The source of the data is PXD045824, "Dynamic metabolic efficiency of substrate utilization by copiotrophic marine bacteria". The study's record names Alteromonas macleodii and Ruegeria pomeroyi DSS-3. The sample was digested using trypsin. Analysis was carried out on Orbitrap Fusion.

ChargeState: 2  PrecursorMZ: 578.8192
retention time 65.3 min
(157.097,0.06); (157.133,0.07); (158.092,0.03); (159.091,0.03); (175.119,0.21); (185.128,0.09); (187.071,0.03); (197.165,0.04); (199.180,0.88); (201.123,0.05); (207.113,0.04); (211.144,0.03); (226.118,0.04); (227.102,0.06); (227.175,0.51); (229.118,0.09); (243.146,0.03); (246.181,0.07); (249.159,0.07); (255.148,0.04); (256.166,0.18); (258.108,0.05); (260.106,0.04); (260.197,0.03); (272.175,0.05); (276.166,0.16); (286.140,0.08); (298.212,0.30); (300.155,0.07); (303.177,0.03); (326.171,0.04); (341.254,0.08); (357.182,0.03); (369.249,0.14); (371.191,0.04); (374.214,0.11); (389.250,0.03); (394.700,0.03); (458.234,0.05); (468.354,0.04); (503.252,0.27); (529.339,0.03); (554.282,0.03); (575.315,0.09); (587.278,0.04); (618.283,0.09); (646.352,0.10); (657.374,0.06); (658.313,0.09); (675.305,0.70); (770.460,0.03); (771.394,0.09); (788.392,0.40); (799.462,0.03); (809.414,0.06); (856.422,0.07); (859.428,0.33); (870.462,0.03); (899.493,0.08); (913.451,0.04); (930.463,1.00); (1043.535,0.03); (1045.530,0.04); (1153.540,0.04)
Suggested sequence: LIAALGDEAQR
P(correct): 99%
PTMs: none | Chemical formula: C49H85N15O17 | Monoisotopic mass: 1155.6248 Da | Mass error: -0.8 ppm | Taxon: Ruegeria pomeroyi | Residues the ladder does not order: none
Ions assigned:
int(IA-CO): 157.133
y_1-NH3: 158.092
y_1: 175.119
int(IA): 185.128
a_2: 199.180
b_2: 227.175
int(IAA): 256.166
int(LGD): 286.140
b_3: 298.212
y_2: 303.177
a_4: 341.254
b_4: 369.249
y_3: 374.214
y_7++: 394.700
y_4: 503.252
y_5: 618.283
y_6: 675.305
y_7: 788.392
y_8: 859.428
y_9: 930.463